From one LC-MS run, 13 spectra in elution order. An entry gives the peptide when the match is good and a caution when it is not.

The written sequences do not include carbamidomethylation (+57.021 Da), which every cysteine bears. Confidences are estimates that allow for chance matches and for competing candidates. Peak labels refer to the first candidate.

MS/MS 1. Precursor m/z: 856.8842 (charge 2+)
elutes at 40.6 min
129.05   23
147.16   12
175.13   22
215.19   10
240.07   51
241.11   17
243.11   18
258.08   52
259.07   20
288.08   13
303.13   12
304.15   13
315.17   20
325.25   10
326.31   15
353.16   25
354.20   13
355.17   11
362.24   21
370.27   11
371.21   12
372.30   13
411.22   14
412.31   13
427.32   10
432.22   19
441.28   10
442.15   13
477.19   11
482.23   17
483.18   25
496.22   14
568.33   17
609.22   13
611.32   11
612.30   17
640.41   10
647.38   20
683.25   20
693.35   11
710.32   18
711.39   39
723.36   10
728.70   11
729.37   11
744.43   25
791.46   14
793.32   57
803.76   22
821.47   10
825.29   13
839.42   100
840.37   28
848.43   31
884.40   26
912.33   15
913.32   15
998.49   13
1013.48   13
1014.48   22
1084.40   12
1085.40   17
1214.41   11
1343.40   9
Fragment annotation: 129.05 (y_1-H2O); 147.16 (y_1); 240.07 (b_2-H2O); 258.08 (b_2); 353.16 (b_3-H2O); 371.21 (b_3); 432.22 (y_3); 482.23 (b_4-H2O); 483.18 (b_4-NH3); 611.32 (b_5-H2O); 612.30 (b_5-NH3); 683.25 (b_6-NH3); 693.35 (y_5-NH3); 710.32 (y_5); 793.32 (y_13++); 825.29 (y_6); 912.33 (y_7); 1013.48 (y_8); 1084.40 (y_9)
Ranked matches:
#1 QQ[Deamidated]IEEATSDYDREK - 0.70
#2 Q[Deamidated]QIEEATSDYDREK - 0.25
The site of the modification is ambiguous.

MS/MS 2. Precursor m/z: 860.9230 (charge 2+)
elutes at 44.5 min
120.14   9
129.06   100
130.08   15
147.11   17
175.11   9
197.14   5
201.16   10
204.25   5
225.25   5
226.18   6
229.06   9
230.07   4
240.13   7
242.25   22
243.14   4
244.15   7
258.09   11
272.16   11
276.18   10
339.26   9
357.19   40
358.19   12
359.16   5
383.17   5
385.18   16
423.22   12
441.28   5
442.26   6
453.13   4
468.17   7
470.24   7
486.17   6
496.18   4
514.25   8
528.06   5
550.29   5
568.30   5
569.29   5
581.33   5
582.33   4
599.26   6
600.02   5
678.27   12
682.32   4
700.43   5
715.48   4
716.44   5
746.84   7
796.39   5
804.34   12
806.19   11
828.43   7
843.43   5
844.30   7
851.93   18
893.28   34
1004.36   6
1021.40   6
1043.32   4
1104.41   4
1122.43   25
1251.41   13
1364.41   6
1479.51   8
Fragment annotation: 120.14 (immonium F); 129.06 (y_1-H2O); 147.11 (y_1); 225.25 (b_2-NH3); 242.25 (b_2); 258.09 (y_2-H2O); 276.18 (y_2); 339.26 (b_3-H2O); 357.19 (b_3); 358.19 (b_3 isotope); 423.22 (y_3); 442.26 (a_4); 453.13 (b_4-NH3); 470.24 (b_4); 599.26 (b_5); 678.27 (y_6); 682.32 (b_6-H2O); 700.43 (b_6); 804.34 (y_14++); 806.19 (y_7); 828.43 (b_7); 851.93 (parent-H2O++); 893.28 (y_8); 1004.36 (y_9-NH3); 1021.40 (y_9); 1043.32 (b_9); 1104.41 (y_10-H2O); 1122.43 (y_10); 1251.41 (y_11); 1364.41 (y_12); 1479.51 (y_13)
Ranked matches:
#1 LKDLETQSQD[Dehydrated]GTFEK - 0.70
#2 LKDLETQSQDGT[Dehydrated]FEK - 0.10
#3 LKDLETQS[Dehydrated]QDGTFEK - 0.05
The site of the modification is ambiguous.

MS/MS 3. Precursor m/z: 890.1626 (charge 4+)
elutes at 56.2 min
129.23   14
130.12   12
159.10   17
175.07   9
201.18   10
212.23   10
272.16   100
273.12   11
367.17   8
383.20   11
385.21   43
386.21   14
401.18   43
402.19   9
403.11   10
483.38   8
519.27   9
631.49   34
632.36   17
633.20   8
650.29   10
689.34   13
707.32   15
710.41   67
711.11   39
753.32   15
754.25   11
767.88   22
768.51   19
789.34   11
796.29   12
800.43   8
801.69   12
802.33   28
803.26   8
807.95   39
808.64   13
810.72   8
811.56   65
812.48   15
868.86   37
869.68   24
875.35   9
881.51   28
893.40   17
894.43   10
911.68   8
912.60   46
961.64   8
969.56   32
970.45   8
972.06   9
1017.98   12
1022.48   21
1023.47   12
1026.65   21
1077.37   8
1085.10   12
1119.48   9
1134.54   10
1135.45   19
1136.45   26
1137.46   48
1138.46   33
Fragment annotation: 159.10 (immonium W); 175.07 (y_1); 201.18 (a_2 or y_3++); 272.16 (y_2); 367.17 (b_3-H2O); 383.20 (y_3-H2O); 385.21 (b_3); 386.21 (b_3 isotope); 401.18 (y_3); 402.19 (y_3 isotope); 483.38 (y_8++); 631.49 (y_11++); 650.29 (b_6); 689.34 (b_7-H2O); 707.32 (b_7); 710.41 (y_13++); 767.88 (y_14++); 807.95 (y_23+++); 811.56 (y_15++); 868.86 (y_16++); 875.35 (b_8-H2O); 893.40 (b_8); 894.43 (b_8 isotope); 911.68 (b_17++); 912.60 (y_17++); 969.56 (y_18++); 1022.48 (b_9); 1023.47 (b_9 isotope); 1026.65 (y_19++); 1119.48 (b_10-H2O); 1137.46 (b_10); 1138.46 (b_10 isotope)
Ranked matches:
#1 EVRPPAGWEDPNGTNNSDSN[Deamidated]GTPQAPRPVDEPR - 0.90
Matched intensity: 65%

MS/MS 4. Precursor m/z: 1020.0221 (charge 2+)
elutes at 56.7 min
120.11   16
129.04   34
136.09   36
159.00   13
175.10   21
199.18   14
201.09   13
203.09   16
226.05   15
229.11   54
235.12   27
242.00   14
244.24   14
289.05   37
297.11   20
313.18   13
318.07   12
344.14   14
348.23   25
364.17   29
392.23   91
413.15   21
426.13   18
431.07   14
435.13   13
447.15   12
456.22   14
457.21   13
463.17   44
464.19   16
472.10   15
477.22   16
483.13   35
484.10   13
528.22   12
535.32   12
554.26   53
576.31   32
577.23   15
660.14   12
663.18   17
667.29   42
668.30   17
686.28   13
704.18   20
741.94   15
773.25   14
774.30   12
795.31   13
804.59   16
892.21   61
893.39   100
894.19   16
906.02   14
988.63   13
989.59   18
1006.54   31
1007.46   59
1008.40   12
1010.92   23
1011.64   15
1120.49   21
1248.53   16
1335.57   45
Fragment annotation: 136.09 (immonium Y); 175.10 (y_1); 201.09 (a_2); 229.11 (b_2); 289.05 (y_3); 364.17 (a_3); 392.23 (b_3); 426.13 (y_4); 435.13 (a_4); 463.17 (b_4); 464.19 (b_4 isotope); 483.13 (y_5); 484.10 (y_5 isotope); 554.26 (y_6); 576.31 (b_5); 577.23 (b_5 isotope); 667.29 (y_7); 686.28 (b_6-H2O); 704.18 (b_6); 773.25 (b_7-H2O); 795.31 (y_8); 892.21 (y_9); 906.02 (y_17++); 1007.46 (y_10); 1008.40 (y_10 isotope); 1010.92 (parent-H2O++); 1120.49 (y_11); 1248.53 (y_12); 1335.57 (y_13)
Ranked matches:
#1 VEYALQSQIN[Deamidated]PQLAGHGGR - 0.55
#2 VEYALQSQINPQ[Deamidated]LAGHGGR - 0.35
The site of the modification is ambiguous.

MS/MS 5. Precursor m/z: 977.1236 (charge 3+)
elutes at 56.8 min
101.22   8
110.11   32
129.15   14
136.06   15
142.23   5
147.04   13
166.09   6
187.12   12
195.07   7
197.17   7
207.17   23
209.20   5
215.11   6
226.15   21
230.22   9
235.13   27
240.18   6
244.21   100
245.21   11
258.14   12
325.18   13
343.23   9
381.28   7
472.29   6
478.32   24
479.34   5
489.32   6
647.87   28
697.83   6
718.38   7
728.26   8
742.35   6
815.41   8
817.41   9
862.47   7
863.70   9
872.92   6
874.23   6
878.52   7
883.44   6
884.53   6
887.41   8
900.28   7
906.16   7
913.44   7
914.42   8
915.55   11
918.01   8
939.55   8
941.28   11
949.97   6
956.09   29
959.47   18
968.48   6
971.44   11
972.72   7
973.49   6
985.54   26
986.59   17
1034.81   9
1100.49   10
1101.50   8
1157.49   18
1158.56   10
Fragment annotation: 110.11 (immonium H); 129.15 (y_1-H2O); 136.06 (immonium Y); 147.04 (y_1); 187.12 (a_2); 197.17 (b_2-H2O); 215.11 (b_2); 226.15 (y_2-H2O); 244.21 (y_2); 325.18 (b_3-H2O); 343.23 (b_3); 381.28 (y_3); 472.29 (b_4); 478.32 (y_4); 479.34 (y_4 isotope); 647.87 (y_12++); 697.83 (y_13++); 815.41 (y_7); 862.47 (b_7); 915.55 (b_15++); 939.55 (y_24+++); 959.47 (b_8-NH3); 971.44 (parent-H2O+++); 985.54 (y_9); 986.59 (y_9 isotope); 1034.81 (y_18++); 1100.49 (y_10); 1157.49 (y_11); 1158.56 (y_11 isotope)
Ranked matches:
#1 LTQEQM[Oxidation]DNFRQEVHGN[Deamidated]GLSSYPHPK - 0.98
Matched intensity: 60%

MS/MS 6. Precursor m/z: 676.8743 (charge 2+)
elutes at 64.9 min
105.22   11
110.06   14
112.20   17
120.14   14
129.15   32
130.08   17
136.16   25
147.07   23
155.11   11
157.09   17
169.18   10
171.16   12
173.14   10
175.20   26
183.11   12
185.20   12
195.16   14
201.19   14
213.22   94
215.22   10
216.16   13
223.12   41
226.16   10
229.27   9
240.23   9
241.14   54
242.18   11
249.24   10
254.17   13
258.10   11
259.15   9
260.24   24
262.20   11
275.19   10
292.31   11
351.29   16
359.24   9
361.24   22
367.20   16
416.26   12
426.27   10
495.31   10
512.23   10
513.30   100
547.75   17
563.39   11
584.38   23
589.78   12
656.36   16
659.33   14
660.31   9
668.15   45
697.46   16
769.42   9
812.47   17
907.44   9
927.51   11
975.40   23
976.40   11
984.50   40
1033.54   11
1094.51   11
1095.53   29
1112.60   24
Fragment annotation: 112.20 (a_1); 129.15 (y_1-H2O); 147.07 (y_1); 213.22 (a_2); 223.12 (b_2-H2O); 241.14 (b_2); 260.24 (y_2); 351.29 (b_3-H2O); 359.24 (y_3); 416.26 (y_4); 426.27 (b_4); 495.31 (y_5-H2O); 513.30 (y_5); 584.38 (y_6); 656.36 (b_6); 668.15 (parent-H2O++); 697.46 (y_7); 769.42 (b_7); 812.47 (y_8); 927.51 (y_9); 984.50 (y_10); 1095.53 (y_11-NH3); 1112.60 (y_11)
Ranked matches:
#1 [Delta:H(2)C(2)]-ITQGDDLAPGVLK - 0.85
Matched intensity: 56%

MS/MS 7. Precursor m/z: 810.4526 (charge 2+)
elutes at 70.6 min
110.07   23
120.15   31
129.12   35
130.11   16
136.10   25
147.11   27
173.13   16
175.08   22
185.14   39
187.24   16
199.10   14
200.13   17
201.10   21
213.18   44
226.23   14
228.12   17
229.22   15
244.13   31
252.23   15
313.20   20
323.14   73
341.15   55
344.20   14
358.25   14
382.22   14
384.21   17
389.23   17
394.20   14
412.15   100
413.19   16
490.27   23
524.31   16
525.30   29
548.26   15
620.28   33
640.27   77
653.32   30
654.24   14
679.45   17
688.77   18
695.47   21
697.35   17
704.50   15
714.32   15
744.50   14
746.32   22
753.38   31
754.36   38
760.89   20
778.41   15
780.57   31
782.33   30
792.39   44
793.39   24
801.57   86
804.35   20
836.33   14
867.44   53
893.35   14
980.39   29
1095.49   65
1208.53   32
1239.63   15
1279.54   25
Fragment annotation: 129.12 (y_1-H2O); 136.10 (immonium Y); 147.11 (y_1); 185.14 (a_2); 213.18 (b_2); 313.20 (a_3); 323.14 (b_3-H2O); 341.15 (b_3); 384.21 (a_4); 389.23 (y_3); 394.20 (b_4-H2O); 412.15 (b_4); 413.19 (b_4 isotope); 490.27 (y_4); 525.30 (b_5); 548.26 (y_9++); 640.27 (b_6); 653.32 (y_5); 654.24 (y_5 isotope); 695.47 (y_12-H2O++); 704.50 (y_12++); 753.38 (b_7); 754.36 (y_6); 801.57 (parent-H2O++); 867.44 (y_7); 980.39 (y_8); 1095.49 (y_9); 1208.53 (y_10); 1279.54 (y_11)
Ranked matches:
#1 [Delta:H(2)C(2)]-VSQALDILTYTNKK - 0.80

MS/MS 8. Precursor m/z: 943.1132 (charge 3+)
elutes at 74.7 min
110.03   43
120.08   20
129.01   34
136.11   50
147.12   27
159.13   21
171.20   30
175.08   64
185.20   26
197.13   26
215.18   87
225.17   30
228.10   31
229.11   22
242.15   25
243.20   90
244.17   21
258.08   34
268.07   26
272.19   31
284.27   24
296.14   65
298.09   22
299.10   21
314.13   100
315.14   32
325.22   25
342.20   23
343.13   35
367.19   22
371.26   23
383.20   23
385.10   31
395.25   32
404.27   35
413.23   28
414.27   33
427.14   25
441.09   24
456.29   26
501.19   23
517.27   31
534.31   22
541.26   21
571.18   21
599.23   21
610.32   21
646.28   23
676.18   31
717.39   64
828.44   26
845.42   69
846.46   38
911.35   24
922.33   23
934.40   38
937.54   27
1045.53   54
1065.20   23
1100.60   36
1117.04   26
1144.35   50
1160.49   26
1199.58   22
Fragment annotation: 175.08 (y_1); 215.18 (a_2); 243.20 (b_2); 296.14 (b_3-H2O); 314.13 (b_3); 404.27 (y_3); 413.23 (b_4); 501.19 (b_10++); 517.27 (y_4); 541.26 (b_5); 610.32 (b_6-H2O); 646.28 (y_5); 717.39 (y_6); 828.44 (y_7-NH3); 845.42 (y_7); 846.46 (y_7 isotope); 1045.53 (y_9); 1065.20 (y_19++); 1100.60 (y_20++); 1144.35 (y_21++); 1160.49 (y_10)
Ranked matches:
#1 ELAVQSANSTNSQSDLDSIQAEITQR and a sodium ion in place of a proton (+21.982 Da), position not fixed by the fragments - 0.90

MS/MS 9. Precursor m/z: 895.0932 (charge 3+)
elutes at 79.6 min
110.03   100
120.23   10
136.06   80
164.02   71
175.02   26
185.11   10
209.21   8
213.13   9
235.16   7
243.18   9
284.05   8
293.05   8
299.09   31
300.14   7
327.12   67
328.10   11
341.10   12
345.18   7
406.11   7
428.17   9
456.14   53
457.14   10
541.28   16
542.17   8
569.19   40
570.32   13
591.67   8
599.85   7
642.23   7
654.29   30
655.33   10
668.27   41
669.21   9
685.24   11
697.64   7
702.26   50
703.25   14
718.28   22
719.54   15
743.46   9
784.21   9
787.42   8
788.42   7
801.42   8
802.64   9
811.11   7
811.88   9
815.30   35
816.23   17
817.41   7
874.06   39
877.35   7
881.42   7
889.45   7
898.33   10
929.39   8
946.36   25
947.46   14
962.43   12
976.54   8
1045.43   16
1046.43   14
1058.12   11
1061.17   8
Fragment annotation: 110.03 (immonium H); 136.06 (immonium Y); 164.02 (b_1); 175.02 (y_1); 209.21 (y_3++); 299.09 (a_2); 327.12 (b_2); 428.17 (a_3); 456.14 (b_3); 457.14 (b_3 isotope); 569.19 (b_4); 570.32 (b_4 isotope); 599.85 (b_9++); 668.27 (b_5); 669.21 (b_5 isotope); 685.24 (y_6-NH3); 702.26 (y_6); 703.25 (y_6 isotope); 743.46 (y_13++ or y_19+++); 787.42 (a_6); 801.42 (y_7); 811.88 (y_14++); 815.30 (b_6); 816.23 (b_6 isotope); 929.39 (y_8); 962.43 (b_7); 1058.12 (y_18++)
Ranked matches:
#1 [Delta:H(2)C(2)]-HYEIVFM[Oxidation]VHPDQSEQVPGMIER - 0.85
Matched intensity: 64%

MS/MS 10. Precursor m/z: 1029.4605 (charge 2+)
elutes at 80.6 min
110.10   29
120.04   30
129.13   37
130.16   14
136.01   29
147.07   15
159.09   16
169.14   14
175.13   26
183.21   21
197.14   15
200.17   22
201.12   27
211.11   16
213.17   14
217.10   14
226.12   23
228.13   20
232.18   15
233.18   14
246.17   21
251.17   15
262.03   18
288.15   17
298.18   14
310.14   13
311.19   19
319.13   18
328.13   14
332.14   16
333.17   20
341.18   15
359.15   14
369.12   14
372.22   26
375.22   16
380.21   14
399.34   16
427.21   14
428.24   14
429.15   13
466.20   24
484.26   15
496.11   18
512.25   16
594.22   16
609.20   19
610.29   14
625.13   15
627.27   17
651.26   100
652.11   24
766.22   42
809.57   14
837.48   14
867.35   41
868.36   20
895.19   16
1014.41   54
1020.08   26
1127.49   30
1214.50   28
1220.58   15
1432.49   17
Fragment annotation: 120.04 (immonium F); 175.13 (y_1); 232.18 (y_2); 251.17 (b_2); 319.13 (y_3); 466.20 (y_4); 496.11 (b_4); 594.22 (y_5); 609.20 (b_5); 651.26 (y_6); 652.11 (y_6 isotope); 766.22 (y_7); 867.35 (y_8); 868.36 (y_8 isotope); 1014.41 (y_9); 1020.08 (parent-H2O++); 1127.49 (y_10); 1214.50 (y_11)
Ranked matches:
#1 YSMNISM[Oxidation]SLFTN[Deamidated]GQFSGR at M+1 - 0.90
Matched intensity: 41%
Taxon: Salmonella phage

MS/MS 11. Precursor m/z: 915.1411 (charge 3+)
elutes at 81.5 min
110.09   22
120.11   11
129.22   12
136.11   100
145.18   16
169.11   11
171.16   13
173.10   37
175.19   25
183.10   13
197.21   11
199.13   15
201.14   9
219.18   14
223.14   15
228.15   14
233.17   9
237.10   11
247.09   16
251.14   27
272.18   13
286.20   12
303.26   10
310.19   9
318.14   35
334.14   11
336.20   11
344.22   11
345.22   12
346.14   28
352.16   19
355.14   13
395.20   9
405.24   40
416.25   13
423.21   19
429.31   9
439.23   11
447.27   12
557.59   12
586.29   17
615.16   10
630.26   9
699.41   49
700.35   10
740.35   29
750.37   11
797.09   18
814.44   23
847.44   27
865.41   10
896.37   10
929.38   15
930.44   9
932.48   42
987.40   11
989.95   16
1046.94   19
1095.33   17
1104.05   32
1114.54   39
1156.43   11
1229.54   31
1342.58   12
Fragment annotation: 110.09 (immonium H); 136.11 (immonium Y); 173.10 (b_2); 175.19 (y_1); 303.26 (y_2); 318.14 (b_3-H2O); 336.20 (b_3); 395.20 (a_4); 416.25 (y_3); 423.21 (b_4); 586.29 (y_5); 699.41 (y_6); 700.35 (y_6 isotope); 740.35 (y_13++); 797.09 (y_14++); 814.44 (y_7); 847.44 (y_15++); 929.38 (y_8); 930.44 (y_8 isotope); 932.48 (y_17++); 989.95 (y_18++); 1046.94 (y_19++); 1104.05 (y_20++); 1114.54 (y_10); 1229.54 (y_11); 1342.58 (y_12)
Ranked matches:
#1 ATYSINNDGITLHLN[Deamidated]GKDDLGLIQR at M+1 - 0.90
Matched intensity: 56%

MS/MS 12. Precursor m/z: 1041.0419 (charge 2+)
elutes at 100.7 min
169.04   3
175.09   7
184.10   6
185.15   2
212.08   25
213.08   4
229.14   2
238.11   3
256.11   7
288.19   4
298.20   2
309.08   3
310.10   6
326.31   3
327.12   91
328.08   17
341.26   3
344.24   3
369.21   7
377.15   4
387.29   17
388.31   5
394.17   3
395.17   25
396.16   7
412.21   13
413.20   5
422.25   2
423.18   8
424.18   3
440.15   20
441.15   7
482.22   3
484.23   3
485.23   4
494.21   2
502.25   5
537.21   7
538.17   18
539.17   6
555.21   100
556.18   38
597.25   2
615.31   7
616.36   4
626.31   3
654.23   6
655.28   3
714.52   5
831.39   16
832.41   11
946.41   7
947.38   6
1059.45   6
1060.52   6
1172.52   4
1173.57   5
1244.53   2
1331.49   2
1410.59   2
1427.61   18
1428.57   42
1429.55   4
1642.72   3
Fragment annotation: 175.09 (y_1); 184.10 (a_2); 212.08 (b_2); 288.19 (y_2); 309.08 (b_3-H2O); 310.10 (b_3-NH3); 327.12 (b_3); 369.21 (y_3-H2O); 387.29 (y_3); 388.31 (y_3 isotope); 412.21 (a_4); 422.25 (b_4-H2O); 423.18 (b_4-NH3); 424.18 (b_4-NH3 isotope); 440.15 (b_4); 441.15 (b_4 isotope); 484.23 (y_4-H2O); 485.23 (y_4-NH3); 502.25 (y_4); 537.21 (b_5-H2O); 538.17 (b_5-NH3); 539.17 (b_5-NH3 isotope); 555.21 (b_5); 556.18 (b_5 isotope); 597.25 (y_5-H2O); 615.31 (y_5); 626.31 (a_6); 654.23 (b_6); 655.28 (b_6 isotope); 714.52 (y_13++); 831.39 (y_7); 832.41 (y_7 isotope); 946.41 (y_8); 1059.45 (y_9); 1172.52 (y_10); 1427.61 (y_13)
Ranked matches:
#1 [Delta:H(2)C(2)]-ANDIDVPSALIDSEIDVLR - 0.80

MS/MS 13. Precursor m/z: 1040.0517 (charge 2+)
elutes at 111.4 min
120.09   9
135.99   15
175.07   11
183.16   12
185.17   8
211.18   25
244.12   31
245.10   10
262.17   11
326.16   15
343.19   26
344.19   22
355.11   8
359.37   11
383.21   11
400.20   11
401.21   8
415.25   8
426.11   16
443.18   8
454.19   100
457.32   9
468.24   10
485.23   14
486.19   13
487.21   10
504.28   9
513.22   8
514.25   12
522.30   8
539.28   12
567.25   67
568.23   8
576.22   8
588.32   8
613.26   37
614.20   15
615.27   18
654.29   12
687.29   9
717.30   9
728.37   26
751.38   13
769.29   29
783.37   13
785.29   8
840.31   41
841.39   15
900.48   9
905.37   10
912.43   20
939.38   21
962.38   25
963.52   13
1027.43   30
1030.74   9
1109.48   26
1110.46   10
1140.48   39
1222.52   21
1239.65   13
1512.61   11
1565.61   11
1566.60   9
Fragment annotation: 183.16 (a_2); 211.18 (b_2); 244.12 (y_2); 326.16 (b_3); 426.11 (a_4); 454.19 (b_4); 487.21 (y_4); 514.25 (y_9++); 539.28 (a_5); 567.25 (b_5); 568.23 (b_5 isotope); 615.27 (y_5); 654.29 (b_6); 728.37 (y_6); 751.38 (b_7-H2O); 769.29 (b_7); 840.31 (b_8); 841.39 (y_7); 912.43 (y_8); 939.38 (b_9); 1027.43 (y_9); 1140.48 (y_10); 1239.65 (y_11); 1512.61 (y_14)
Ranked matches:
#1 [Delta:H(2)C(2)]-IADQISDAVLDAILQQDPK - 0.90
Matched intensity: 55%

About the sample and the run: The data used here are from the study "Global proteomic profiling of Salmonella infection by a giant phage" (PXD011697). The sample derives from Salmonella phage SPN3US. Protease: trypsin. Source instrument: Orbitrap Fusion Lumos. Fragment m/z values are accurate only to about 0.5.